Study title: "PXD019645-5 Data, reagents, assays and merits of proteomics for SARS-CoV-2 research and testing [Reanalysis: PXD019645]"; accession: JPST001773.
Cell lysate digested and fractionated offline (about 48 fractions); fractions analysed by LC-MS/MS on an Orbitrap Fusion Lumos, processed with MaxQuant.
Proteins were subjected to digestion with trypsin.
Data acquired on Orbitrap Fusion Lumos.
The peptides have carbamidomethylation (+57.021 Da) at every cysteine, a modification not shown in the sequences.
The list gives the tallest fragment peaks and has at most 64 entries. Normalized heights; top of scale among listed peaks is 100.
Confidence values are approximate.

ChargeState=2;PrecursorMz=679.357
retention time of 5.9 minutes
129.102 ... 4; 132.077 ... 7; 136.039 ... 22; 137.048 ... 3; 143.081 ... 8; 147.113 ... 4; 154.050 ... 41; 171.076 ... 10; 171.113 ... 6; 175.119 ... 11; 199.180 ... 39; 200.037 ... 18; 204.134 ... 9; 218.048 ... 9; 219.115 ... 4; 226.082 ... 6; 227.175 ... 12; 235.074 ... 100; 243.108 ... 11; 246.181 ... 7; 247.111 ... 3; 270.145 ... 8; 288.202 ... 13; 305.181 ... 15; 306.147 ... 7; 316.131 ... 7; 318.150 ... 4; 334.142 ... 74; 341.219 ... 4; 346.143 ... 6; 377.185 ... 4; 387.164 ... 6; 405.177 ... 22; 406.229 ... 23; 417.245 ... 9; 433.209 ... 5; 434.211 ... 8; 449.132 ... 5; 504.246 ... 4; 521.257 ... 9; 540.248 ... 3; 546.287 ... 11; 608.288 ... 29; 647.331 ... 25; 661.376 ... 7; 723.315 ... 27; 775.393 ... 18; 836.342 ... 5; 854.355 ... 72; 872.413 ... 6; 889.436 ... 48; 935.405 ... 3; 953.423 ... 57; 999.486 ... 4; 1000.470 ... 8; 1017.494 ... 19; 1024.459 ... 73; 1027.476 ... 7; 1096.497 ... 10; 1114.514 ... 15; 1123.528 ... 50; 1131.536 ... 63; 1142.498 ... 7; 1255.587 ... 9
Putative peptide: LINQNQTEEIR
Confidence: 99%
Not ruled out: n/a
Formula: C56H96N18O21; Calculated mass: 1356.6997 Da; Share of listed intensity explained: 27%; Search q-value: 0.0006; Measured neutral mass: 1356.699 Da
Peak identities: 175.119 y1, 288.202 y2, 417.245 y3, 546.287 y4, 647.331 y5, 775.393 y6, 889.436 y7, 1017.494 y8, 1131.536 y9, 227.175 b2, 341.219 b3, 872.413 y7-NH3, 999.486 y8-H2O, 1000.470 y8-NH3, 1114.514 y9-NH3, 199.180 a2